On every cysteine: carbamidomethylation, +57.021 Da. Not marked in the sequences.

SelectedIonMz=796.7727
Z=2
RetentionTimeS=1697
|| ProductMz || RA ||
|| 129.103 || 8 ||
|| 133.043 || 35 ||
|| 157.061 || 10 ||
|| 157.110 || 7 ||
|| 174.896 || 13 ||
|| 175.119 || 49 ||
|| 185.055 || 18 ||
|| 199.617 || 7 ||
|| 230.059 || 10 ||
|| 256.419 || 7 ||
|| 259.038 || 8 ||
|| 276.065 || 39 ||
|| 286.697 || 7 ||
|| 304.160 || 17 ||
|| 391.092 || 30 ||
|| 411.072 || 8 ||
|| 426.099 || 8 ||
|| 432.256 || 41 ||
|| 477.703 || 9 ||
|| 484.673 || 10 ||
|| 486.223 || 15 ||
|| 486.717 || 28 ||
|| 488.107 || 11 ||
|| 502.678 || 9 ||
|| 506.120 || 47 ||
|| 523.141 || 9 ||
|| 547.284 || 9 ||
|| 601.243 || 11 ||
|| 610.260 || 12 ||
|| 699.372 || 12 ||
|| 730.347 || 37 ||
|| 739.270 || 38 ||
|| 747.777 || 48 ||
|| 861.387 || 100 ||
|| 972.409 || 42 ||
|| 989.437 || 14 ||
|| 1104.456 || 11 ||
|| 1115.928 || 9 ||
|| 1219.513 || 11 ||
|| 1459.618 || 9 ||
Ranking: {"CDDDQMS[Phospho]NDKER": "very strong"}
Calculated mass: 1591.5280 Da | Precursor error: +1.8 ppm | Intensity explained: 57% | Cleavages seen: 7 of 11 | Protein: Aryl hydrocarbon receptor nuclear translocator (ARNT, P27540) | Organism: Homo sapiens | Precursor neutral mass: 1591.531 Da | Stretches of unproven order: C1-D2, Q5-N8
Fragment annotation:
861.387,y7-H3PO4
175.119,y1
747.777,precursor-H3PO4++
506.120,b4
432.256,y3
276.065,b2
730.347,y6-H3PO4
133.043,a1
391.092,b3
304.160,y2
488.107,b4-H2O
547.284,y4
157.110,y1-H2O

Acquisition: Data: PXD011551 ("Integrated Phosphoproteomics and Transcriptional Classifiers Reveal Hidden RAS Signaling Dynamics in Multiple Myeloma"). Sample from Homo sapiens. Sample details: health: multiple myeloma; strain: AMO-1; extract: phosphopeptide enrichment (Fe3+-IMAC). Protease used: trypsin. MS/MS on Q Exactive Plus, fragmentation by HCD.